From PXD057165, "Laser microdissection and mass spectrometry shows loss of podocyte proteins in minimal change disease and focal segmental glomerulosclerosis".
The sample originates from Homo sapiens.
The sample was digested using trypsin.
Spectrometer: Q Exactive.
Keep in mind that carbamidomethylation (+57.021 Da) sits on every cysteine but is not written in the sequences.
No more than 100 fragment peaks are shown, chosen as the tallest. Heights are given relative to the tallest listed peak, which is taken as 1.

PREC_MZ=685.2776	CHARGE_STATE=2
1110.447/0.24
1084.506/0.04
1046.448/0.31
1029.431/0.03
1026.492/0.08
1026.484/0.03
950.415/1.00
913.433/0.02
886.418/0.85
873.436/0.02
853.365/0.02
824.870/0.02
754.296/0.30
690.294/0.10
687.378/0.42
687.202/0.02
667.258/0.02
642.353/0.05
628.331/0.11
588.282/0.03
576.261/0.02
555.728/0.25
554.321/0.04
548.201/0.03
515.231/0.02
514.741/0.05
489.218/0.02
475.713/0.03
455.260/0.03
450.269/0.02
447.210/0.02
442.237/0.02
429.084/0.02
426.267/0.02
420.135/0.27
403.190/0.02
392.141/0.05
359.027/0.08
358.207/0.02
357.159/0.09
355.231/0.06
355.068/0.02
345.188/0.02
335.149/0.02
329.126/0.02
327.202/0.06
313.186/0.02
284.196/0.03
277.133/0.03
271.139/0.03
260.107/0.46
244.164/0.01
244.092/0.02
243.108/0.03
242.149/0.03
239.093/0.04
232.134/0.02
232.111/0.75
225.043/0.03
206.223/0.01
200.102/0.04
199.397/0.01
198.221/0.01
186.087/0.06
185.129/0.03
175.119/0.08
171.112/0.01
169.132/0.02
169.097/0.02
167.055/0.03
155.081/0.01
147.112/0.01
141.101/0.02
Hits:
1) CVCPVSNAM(+15.99)CR [very high]
Chemical formula: C51H88N18O18S4 | Theoretical neutral mass: 1368.5407 Da | From protein: EGF-containing fibulin-like extracellular matrix protein 1 (EFEMP1, Q12805) | Residues: 377-387 | Order not shown by the fragments: C1-V2, N7-M9
Explained peaks: [(950.415, "y8"), (886.418, "y8-CH4SO"), (232.111, "a2"), (260.107, "b2"), (1046.448, "y9-CH4SO"), (754.296, "y6"), (420.135, "b3"), (555.728, "y9²⁺"), (1110.447, "y9"), (690.294, "y6-CH4SO"), (357.159, "int(VCP)"), (175.119, "y1"), (186.087, "int(NA)"), (392.141, "a3"), (475.713, "y8²⁺"), (853.365, "y7"), (335.149, "y2"), (667.258, "y5")]